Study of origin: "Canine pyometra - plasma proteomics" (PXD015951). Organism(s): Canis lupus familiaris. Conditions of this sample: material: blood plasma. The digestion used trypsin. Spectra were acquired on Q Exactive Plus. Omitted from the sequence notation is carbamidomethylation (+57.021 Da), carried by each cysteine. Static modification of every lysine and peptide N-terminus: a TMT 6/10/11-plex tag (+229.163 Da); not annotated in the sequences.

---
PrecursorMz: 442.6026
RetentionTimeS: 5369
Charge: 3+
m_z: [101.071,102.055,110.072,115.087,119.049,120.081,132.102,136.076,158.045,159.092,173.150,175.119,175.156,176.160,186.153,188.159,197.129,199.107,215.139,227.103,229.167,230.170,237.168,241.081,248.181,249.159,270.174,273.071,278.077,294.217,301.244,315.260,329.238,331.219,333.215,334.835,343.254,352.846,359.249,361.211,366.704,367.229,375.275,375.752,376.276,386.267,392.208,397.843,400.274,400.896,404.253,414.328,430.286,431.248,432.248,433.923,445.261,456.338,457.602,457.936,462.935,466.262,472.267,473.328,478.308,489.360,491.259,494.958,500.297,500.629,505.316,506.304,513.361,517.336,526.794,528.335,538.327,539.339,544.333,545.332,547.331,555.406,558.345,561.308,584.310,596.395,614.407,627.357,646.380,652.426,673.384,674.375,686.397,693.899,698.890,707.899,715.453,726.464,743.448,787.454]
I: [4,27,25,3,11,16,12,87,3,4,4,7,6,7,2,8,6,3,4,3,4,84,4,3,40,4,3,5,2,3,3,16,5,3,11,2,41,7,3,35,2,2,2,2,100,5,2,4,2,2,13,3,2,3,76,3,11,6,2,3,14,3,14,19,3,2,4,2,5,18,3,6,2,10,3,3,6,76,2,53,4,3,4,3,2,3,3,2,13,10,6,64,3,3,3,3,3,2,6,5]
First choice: MALEIYK
P(correct): 0.98
Alternatives: none
PTMs: only the fixed ones
Monoisotopic mass: 1324.7830 Da
Mass error: +2.2 ppm
Matched intensity: 58%
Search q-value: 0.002
Measured neutral mass: 1324.786 Da
Order not fixed by the main ion series: none
Fragment annotation: 102.055 is imm E, 136.076 is imm Y, 230.170 is intact tag, 270.174 is y2(2+), 333.215 is a1, 359.249 is y1-17, 361.211 is b1, 376.276 is y1, 404.253 is a2, 432.248 is b2, 517.336 is a3, 539.339 is y2, 545.332 is b3, 646.380 is a4, 652.426 is y3, 674.375 is b4, 787.454 is b5